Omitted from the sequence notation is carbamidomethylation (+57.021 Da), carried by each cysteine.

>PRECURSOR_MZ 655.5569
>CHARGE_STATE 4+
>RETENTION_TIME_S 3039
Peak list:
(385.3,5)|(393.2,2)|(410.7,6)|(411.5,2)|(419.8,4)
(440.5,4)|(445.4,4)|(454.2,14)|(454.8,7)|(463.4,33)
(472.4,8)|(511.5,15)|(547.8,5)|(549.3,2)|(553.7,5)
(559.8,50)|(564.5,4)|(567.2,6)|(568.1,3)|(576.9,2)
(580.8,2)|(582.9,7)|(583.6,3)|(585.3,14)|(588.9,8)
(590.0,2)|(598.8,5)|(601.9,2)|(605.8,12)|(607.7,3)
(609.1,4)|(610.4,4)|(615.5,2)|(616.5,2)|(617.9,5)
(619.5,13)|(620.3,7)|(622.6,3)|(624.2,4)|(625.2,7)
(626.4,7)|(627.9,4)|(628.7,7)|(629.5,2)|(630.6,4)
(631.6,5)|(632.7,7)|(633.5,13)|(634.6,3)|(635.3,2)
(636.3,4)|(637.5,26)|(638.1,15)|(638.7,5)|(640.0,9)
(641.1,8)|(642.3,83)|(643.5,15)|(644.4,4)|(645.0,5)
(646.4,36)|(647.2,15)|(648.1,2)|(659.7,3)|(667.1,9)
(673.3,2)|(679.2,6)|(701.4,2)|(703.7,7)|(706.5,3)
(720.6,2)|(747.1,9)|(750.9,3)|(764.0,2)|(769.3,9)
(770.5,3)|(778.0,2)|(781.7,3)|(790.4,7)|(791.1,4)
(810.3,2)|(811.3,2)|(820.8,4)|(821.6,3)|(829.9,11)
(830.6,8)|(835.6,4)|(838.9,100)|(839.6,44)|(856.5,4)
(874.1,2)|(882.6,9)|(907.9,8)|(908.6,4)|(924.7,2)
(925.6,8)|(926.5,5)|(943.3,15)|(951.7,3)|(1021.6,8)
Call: HDASSSPSSSPSSSPSIPNNDAVHVR
Reliability: high, 99%
PTMs: none | Calculated mass: 2618.1957 Da | Bond coverage: 6 of 25 | From protein: Protein ZDS1 (ZDS1, P50111) | Protein positions: 594-619 | Protein's organism: Saccharomyces cerevisiae | Observed mass: 2618.198 Da | Order not shown by the fragments: H1-S6, P7-S8, P11-S12, S13-I17, P18-R26
Peak labels:
472.4	b10++
511.5	y9++
559.8	y16+++
585.3	b6
588.9	y17+++
642.3	b14-H2O++
747.1	y14++
769.3	b8
770.5	b8 M+1
838.9	y16++
882.6	y17++
943.3	b10
1021.6	y9

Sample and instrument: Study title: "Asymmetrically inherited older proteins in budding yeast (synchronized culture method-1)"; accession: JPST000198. The biological source of the sample is Saccharomyces cerevisiae. Conditions of this sample: material: mother cells; treatment: alpha-factor synchronization; time: one cell cycle after G1 release; fraction: fraction 11. Protein digestion was performed with trypsin. Data acquired on LTQ Orbitrap. Low-resolution MS/MS; allow 0.5 m/z on fragment masses.